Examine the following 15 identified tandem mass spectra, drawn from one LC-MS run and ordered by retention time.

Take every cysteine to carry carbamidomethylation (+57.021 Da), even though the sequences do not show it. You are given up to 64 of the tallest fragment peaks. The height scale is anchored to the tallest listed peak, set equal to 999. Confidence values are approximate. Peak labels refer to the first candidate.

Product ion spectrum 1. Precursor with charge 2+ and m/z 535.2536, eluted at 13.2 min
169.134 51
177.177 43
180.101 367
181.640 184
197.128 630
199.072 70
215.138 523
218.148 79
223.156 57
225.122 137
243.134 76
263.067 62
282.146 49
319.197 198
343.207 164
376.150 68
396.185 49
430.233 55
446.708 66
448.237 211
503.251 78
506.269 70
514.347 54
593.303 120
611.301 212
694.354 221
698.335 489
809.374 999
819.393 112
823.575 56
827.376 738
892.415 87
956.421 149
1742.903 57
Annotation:
- a2, 215.138
- y2, 218.148
- b2-18, 225.122
- b2, 243.134
- y3, 319.197
- y4-18, 430.233
- y4, 448.237
- y5, 611.301
- y6, 698.335
- y7-18, 809.374
- y7, 827.376
Putative peptide: EIESYETAK
How sure: 99%
Could also be: none close
Mods: none | Error: -4.6 ppm | Taxon: Saccharomyces cerevisiae | Neutral mass: 1068.493 Da

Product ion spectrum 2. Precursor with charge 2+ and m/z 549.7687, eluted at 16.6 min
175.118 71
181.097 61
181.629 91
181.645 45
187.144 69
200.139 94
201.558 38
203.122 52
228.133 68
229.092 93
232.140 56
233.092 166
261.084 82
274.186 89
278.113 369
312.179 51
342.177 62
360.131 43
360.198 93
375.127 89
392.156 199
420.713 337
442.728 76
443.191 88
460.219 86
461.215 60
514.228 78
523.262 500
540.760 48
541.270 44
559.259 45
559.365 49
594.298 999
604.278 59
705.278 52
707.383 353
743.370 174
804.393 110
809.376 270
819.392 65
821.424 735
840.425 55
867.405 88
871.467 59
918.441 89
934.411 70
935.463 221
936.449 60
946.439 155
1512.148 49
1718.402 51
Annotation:
- y1, 175.118
- NL-28 internal, 200.139
- NL internal, 228.133
- NN internal, 229.092
- b2-17, 261.084
- b2, 278.113
- NNL internal, 342.177
- y3, 360.198
- b3-17, 375.127
- b3, 392.156
- y4, 523.262
- p-18^2, 540.760
- y5, 594.298
- y6, 707.383
- y7-17, 804.393
- y7, 821.424
- y8-17, 918.441
- y8, 935.463
Putative peptide: YNNLAYNAR
How sure: 99%
Could also be: none close
Mods: none | Error: -2.3 ppm | Taxon: Saccharomyces cerevisiae | Neutral mass: 1097.523 Da

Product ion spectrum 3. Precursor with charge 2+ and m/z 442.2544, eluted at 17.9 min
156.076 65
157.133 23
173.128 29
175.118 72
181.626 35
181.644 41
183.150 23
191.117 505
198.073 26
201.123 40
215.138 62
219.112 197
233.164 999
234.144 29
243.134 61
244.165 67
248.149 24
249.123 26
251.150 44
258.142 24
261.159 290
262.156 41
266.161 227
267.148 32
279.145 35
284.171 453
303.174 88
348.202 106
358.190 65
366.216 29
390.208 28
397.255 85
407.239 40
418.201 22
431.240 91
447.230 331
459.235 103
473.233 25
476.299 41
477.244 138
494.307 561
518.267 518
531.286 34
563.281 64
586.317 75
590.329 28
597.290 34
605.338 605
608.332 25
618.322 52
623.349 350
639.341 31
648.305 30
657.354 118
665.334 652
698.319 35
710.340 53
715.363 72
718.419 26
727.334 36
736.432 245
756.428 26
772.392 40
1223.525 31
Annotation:
- LE-28 internal, 215.138
- a2, 233.164
- LE internal, 243.134
- IH internal, 251.150
- b2, 261.159
- y2-18, 266.161
- y2-17, 267.148
- y2, 284.171
- y5-18^2, 303.174
- PIH internal, 348.202
- y3, 397.255
- y4-18, 476.299
- EPIH internal, 477.244
- y4, 494.307
- y5-18, 605.338
- y5, 623.349
- y6-18, 718.419
- y6, 736.432
Putative peptide: FLEPIHK
How sure: 99%
Could also be: none close
Mods: none | Error: -2.4 ppm | Taxon: Saccharomyces cerevisiae | Neutral mass: 882.494 Da

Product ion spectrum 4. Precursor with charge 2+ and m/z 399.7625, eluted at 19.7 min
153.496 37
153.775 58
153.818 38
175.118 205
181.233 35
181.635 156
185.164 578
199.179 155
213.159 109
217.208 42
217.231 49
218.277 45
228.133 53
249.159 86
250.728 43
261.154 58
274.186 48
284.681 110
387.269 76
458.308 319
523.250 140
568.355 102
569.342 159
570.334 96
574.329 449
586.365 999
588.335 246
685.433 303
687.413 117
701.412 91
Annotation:
- y1, 175.118
- a2, 185.164
- b2, 213.159
- VQ internal, 228.133
- y2, 274.186
- y3, 387.269
- y4, 458.308
- y5-17, 569.342
- y5, 586.365
- y6, 685.433
Putative peptide: IVQALVR
How sure: 99%
Could also be: none close
Mods: none | Error: -2.3 ppm | Taxon: Saccharomyces cerevisiae | Neutral mass: 797.510 Da

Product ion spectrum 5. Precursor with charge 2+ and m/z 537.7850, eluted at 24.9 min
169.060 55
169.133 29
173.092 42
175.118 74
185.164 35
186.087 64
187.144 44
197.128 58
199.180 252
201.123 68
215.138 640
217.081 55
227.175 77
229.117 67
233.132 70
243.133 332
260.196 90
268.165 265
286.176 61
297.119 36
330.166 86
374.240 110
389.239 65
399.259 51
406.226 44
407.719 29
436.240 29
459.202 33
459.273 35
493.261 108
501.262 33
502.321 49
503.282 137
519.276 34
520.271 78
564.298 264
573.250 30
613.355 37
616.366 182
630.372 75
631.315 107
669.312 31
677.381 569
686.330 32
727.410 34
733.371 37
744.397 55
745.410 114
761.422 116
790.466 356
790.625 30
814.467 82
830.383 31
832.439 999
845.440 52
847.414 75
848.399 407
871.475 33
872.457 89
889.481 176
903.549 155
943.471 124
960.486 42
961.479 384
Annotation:
- a2, 215.138
- ES internal, 217.081
- b2, 243.133
- y2, 260.196
- b3, 330.166
- y3, 374.240
- y7-18^2, 407.719
- y4, 503.282
- y5, 616.366
- y6, 745.410
- y7, 832.439
- y8-18, 943.471
- y8, 961.479
Putative peptide: LESEIENLK
How sure: 99%
Could also be: none close
Mods: none | Error: -4.7 ppm | Taxon: Saccharomyces cerevisiae | Neutral mass: 1073.555 Da

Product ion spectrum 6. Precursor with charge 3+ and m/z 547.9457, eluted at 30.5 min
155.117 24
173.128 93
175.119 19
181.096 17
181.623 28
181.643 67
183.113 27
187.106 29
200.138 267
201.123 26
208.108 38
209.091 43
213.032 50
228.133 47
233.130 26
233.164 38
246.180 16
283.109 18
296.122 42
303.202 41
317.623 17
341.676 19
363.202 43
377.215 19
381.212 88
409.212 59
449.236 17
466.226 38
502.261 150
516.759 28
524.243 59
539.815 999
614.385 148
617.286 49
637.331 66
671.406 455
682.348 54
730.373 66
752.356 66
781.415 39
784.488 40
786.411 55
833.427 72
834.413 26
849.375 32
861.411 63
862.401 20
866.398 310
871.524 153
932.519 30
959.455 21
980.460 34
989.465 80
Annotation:
- y1, 175.119
- a2, 187.106
- b6^2, 341.676
- y4, 502.261
- y5, 617.286
- b6, 682.348
- y6, 730.373
- b7, 781.415
- y7, 861.411
Putative peptide: DVKPQNVMIDPTER
How sure: 90%
Could also be: none close
Mods: none | Error: -2.4 ppm | Taxon: Saccharomyces cerevisiae | Neutral mass: 1640.815 Da
Likely also present: NINDIDFSR, 2+, precursor 547.27. Ions: b2 228.133, y4 524.243, y5 637.331, y6 752.356, y7 866.398

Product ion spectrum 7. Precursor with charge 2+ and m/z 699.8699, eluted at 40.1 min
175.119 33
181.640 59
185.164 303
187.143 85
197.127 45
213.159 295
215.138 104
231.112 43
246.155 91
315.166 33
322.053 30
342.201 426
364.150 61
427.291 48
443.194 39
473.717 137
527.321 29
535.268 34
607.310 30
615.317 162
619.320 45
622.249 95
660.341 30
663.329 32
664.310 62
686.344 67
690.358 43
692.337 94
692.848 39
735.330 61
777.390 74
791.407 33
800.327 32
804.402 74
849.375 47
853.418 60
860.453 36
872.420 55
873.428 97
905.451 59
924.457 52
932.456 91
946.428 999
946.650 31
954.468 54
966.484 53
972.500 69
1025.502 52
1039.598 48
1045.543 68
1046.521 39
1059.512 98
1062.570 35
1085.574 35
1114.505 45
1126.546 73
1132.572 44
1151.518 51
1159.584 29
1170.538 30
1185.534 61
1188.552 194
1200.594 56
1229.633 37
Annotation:
- y1, 175.119
- y2, 246.155
- b3, 315.166
- b5, 527.321
- y6, 686.344
- y7, 872.420
- y8-17, 954.468
Putative peptide: KADIVWPDLDAR
How sure: 90%
Could also be: none close
Mods: none | Error: -3.6 ppm | Taxon: Saccharomyces cerevisiae | Neutral mass: 1397.725 Da

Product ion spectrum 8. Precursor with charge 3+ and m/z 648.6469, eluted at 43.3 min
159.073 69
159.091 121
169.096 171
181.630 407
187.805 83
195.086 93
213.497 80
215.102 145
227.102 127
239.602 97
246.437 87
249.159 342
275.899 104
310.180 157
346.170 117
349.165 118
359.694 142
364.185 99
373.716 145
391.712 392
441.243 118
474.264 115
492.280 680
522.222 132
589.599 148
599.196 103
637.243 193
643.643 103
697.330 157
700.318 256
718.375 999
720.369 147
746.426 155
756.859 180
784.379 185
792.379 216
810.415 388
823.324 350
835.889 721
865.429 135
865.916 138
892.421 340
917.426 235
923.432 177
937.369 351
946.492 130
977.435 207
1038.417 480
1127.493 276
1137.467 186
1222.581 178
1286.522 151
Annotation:
- b2, 215.102
- y6^2, 359.694
- y4-18, 474.264
- y4, 492.280
- y6, 718.375
- y14^2, 865.429
- y8, 946.492
- b9, 1127.493
- y10, 1222.581
Putative peptide: VDYESKFEEVPEPFTK
How sure: 90%
Could also be: none close
Mods: none | Error: -0.6 ppm | Taxon: Saccharomyces cerevisiae | Neutral mass: 1942.919 Da

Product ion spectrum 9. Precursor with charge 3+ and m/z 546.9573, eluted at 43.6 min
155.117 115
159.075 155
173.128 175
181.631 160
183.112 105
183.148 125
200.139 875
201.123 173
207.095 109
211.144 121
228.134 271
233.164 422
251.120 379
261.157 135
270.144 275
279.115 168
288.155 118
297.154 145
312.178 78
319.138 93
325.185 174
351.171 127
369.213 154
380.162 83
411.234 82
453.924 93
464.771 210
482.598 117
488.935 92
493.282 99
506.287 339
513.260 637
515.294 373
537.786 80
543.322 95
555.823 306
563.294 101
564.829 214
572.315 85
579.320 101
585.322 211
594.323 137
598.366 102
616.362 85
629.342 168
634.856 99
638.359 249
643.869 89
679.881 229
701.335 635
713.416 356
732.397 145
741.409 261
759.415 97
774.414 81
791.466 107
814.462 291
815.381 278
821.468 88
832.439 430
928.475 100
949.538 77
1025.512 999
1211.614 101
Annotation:
- a2, 200.139
- b2, 228.134
- SLS-18 internal, 270.144
- SLS internal, 288.155
- b3-18, 297.154
- y2, 312.178
- PLN internal, 325.185
- y5^2, 351.171
- y8^2, 513.260
- y5, 701.335
- y6, 815.381
- y8, 1025.512
- y10, 1211.614
Putative peptide: NLSLSVPLNPYEHR
How sure: 99%
Could also be: none close
Mods: none | Error: -1.5 ppm | Taxon: Saccharomyces cerevisiae | Neutral mass: 1637.850 Da

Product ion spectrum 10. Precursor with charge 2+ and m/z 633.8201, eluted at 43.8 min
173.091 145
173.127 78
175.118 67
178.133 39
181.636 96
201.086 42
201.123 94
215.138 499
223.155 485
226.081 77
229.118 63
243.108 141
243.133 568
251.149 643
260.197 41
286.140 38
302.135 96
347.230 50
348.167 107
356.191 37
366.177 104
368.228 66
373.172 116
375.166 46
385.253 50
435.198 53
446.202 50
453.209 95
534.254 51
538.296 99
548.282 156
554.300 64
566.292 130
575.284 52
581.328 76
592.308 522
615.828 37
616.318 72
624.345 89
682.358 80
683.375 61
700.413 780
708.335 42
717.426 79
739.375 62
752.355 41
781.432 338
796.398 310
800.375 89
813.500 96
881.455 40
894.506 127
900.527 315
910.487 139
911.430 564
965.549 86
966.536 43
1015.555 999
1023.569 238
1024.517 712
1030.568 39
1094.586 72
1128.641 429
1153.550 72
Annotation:
- y2-17, 201.123
- a2, 215.138
- b2, 243.133
- IDG internal, 286.140
- PNY internal, 375.166
- PNYA internal, 446.202
- y5-17, 575.284
- y5, 592.308
- y6, 739.375
- y7, 796.398
- y8, 911.430
- y9, 1024.517
- y10, 1153.550
Putative peptide: LEIDGFPNYAK
How sure: 99%
Could also be: none close
Mods: none | Error: -2.8 ppm | Taxon: Saccharomyces cerevisiae | Neutral mass: 1265.626 Da
Likely also present: HLDSLPFAPLR, 2+, precursor 633.35. Ions: y1 175.118, b2 251.149, b3 366.177, y3 385.253, b4 453.209, b5 566.292, y6 700.413, y7 813.500, b8 881.455, y8 900.527, y9 1015.555, y10 1128.641

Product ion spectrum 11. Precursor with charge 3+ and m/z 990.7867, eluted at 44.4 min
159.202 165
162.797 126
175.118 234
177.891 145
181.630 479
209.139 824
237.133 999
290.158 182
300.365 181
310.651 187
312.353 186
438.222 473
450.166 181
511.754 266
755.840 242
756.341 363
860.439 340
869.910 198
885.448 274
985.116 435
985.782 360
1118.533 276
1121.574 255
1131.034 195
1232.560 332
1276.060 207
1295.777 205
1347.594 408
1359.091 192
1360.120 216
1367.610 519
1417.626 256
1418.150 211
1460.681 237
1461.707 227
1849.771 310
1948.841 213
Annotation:
- y1, 175.118
- a2, 209.139
- b2, 237.133
- b3-18, 290.158
- b8^2, 438.222
- b9^2, 511.754
- b13^2, 755.840
- b13^2 isotope, 756.341
- y7, 860.439
- b15^2, 869.910
- p-17^3, 985.116
- y9, 1118.533
- b10, 1121.574
- y10, 1232.560
- y11, 1347.594
- y23-17^2, 1359.091
- y23^2, 1367.610
- y12, 1460.681
- y15, 1849.771
- y16, 1948.841
Putative peptide: HVAIDTTHFVCNDLDNEESNEELIR
How sure: 90%
Could also be: none close
Mods: only the fixed ones | Error: -2.6 ppm | Taxon: Saccharomyces cerevisiae | Neutral mass: 2969.338 Da

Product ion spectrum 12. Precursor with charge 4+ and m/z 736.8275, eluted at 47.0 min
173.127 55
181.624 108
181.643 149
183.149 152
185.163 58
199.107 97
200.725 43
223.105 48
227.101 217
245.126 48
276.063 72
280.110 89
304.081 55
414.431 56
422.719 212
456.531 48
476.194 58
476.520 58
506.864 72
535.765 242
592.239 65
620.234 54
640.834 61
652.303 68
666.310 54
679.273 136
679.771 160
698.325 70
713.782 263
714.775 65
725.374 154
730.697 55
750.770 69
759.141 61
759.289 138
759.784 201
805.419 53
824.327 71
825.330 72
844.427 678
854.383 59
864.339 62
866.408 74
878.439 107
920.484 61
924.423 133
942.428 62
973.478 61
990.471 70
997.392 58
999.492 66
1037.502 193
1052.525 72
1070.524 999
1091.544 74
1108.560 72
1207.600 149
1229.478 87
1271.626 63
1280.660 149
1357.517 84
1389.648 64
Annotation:
- PE-28 internal, 199.107
- PE internal, 227.101
- PF internal, 245.126
- b2, 276.063
- y7^2, 422.719
- y9^2, 535.765
- a5, 592.239
- b5, 620.234
- y11^2, 640.834
- b11^2, 679.273
- b11^2 isotope, 679.771
- PSQTHF internal, 698.325
- b12-17^2, 750.770
- b12^2, 759.289
- b12^2 isotope, 759.784
- y7, 844.427
- b7, 864.339
- y8, 973.478
- y9-18, 1052.525
- y9, 1070.524
- b10, 1229.478
- y11, 1280.660
- b11, 1357.517
Putative peptide: CDTDKPFDSYQCFPLPEPSQTHFK
How sure: 90%
Could also be: none close
Mods: only the fixed ones | Error: -1.2 ppm | Taxon: Saccharomyces cerevisiae | Neutral mass: 2943.281 Da

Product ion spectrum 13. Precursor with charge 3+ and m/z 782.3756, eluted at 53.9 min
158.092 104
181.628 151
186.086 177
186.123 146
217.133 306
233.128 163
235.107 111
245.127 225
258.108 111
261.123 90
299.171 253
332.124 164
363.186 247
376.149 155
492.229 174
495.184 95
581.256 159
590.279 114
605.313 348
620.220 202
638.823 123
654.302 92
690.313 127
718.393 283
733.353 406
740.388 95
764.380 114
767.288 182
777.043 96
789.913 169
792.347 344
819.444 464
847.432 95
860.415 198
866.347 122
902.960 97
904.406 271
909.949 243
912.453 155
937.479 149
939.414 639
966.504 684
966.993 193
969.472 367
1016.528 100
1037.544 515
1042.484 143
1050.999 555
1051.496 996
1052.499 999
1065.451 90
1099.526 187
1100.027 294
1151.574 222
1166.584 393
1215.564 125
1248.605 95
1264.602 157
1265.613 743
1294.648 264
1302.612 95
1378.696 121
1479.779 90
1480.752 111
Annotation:
- GK internal, 186.123
- a2, 217.133
- PY-28 internal, 233.128
- b2, 245.127
- QE internal, 258.108
- PY internal, 261.123
- y3, 363.186
- PYD internal, 376.149
- y4, 492.229
- b10-18^2, 581.256
- b10^2, 590.279
- y5, 605.313
- PYDED internal, 620.220
- y11-18^2, 638.823
- b12^2, 690.313
- y6, 718.393
- y19^3, 733.353
- y13^2, 740.388
- b6, 767.288
- y14^2, 789.913
- y7, 819.444
- y15^2, 847.432
- b7, 866.347
- y16-18^2, 902.960
- y8, 966.504
- y17^2, 969.472
- y9, 1037.544
- y18-17^2, 1042.484
- y18^2, 1050.999
- y18^2 isotope, 1051.496
- y19^2, 1099.526
- b19^2, 1100.027
- y10, 1166.584
- y11, 1294.648
- y13, 1479.779
Putative peptide: FPYDEDVGKQEAFTILESEK
How sure: 99%
Could also be: none close
Mods: none | Error: -2.6 ppm | Taxon: Saccharomyces cerevisiae | Neutral mass: 2344.105 Da

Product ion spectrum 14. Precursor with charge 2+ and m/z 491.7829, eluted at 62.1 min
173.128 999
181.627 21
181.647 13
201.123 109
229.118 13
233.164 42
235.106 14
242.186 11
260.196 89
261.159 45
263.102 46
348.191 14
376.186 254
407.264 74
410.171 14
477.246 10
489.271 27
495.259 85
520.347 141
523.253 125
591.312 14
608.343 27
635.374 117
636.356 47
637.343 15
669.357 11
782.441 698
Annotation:
- a2, 173.128
- b2, 201.123
- DL internal, 229.118
- IF-28 internal, 233.164
- FD-28 internal, 235.106
- y2-18, 242.186
- y2, 260.196
- IF internal, 261.159
- FD internal, 263.102
- b3, 348.191
- IFD internal, 376.186
- y3, 407.264
- IFDL internal, 489.271
- y4, 520.347
- FDLF internal, 523.253
- y5, 635.374
- y6, 782.441
Putative peptide: SIFDLFIK
How sure: 99%
Could also be: none close
Mods: none | Error: -2.3 ppm | Taxon: Saccharomyces cerevisiae | Neutral mass: 981.551 Da

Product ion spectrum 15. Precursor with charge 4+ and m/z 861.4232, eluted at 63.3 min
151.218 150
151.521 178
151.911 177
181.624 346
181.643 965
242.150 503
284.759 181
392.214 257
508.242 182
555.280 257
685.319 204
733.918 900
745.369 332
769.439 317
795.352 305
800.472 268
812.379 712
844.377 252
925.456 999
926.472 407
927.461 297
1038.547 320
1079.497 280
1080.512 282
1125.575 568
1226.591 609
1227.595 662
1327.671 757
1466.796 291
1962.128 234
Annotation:
- b2, 242.150
- y4, 392.214
- y5, 555.280
- b7, 745.369
- y7-17, 795.352
- y7, 812.379
- y8, 925.456
- y9, 1038.547
- b10, 1079.497
- y10, 1125.575
- y12, 1327.671
Putative peptide: LQLSSTDYGNFLSSVSSESLTTSLIQEYASSK
How sure: 90%
Could also be: none close
Mods: none | Error: -1.1 ppm | Taxon: Saccharomyces cerevisiae | Neutral mass: 3441.664 Da

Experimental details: Organism(s): Saccharomyces cerevisiae. Sample details: strain: BY4741; material: isolated vacuoles; genotype: vps35 deletion; time: stationary phase. Enzyme used for proteolysis: trypsin. The instrument was Orbitrap Eclipse, and the fragmentation method was HCD.